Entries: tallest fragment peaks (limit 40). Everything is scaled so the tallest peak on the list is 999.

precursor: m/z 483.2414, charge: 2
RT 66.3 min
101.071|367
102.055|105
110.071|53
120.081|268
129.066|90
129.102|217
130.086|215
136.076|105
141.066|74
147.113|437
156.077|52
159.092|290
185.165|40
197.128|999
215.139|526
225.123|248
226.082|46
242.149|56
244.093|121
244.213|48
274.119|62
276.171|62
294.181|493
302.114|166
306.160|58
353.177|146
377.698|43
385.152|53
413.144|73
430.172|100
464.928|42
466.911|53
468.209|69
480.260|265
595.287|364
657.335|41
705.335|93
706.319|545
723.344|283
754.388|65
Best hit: ELQDWFK
Assignment confidence: high, 99%
Other possibilities: none close
Modifications: none
Elemental formula: C46H64N10O13
Theoretical neutral mass: 964.4654 Da
Mass error: +2.9 ppm
Matched intensity: 72%
Observed mass: 964.468 Da
Annotated peaks:
101.071|367 [Imm-Q]
102.055|105 [a1]
110.071|53 [none]
120.081|268 [Imm-F]
129.066|90 [none]
129.102|217 [y1-H2O]
130.086|215 [y1-NH3]
136.076|105 [none]
141.066|74 [none]
147.113|437 [y1]
156.077|52 [none]
159.092|290 [Imm-W]
185.165|40 [none]
197.128|999 [none]
215.139|526 [a2]
225.123|248 [b2-H2O]
226.082|46 [none]
242.149|56 [internal LQ]
244.093|121 [internal QD]
244.213|48 [none]
274.119|62 [internal DW-CO]
276.171|62 [y2-H2O]
294.181|493 [y2]
302.114|166 [internal DW]
306.160|58 [none]
353.177|146 [none]
377.698|43 [none]
385.152|53 [none]
413.144|73 [none]
430.172|100 [internal QDW]
464.928|42 [none]
466.911|53 [none]
468.209|69 [b4-H2O]
480.260|265 [y3]
595.287|364 [y4]
657.335|41 [none]
705.335|93 [y5-H2O]
706.319|545 [y5-NH3]
723.344|283 [y5]
754.388|65 [none]

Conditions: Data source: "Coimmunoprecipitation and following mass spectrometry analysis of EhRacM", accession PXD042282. Derived from Entamoeba histolytica HM-1:IMSS. Sample conditions: strain: HM-1:IMSS; material: trophozoites; genotype: HA-EhRacM overexpression; treatment: DSP crosslinking; medium: BIS medium; extract: anti-HA co-immunoprecipitation eluate. The sample was digested using trypsin. Spectra were acquired on Orbitrap Fusion Lumos.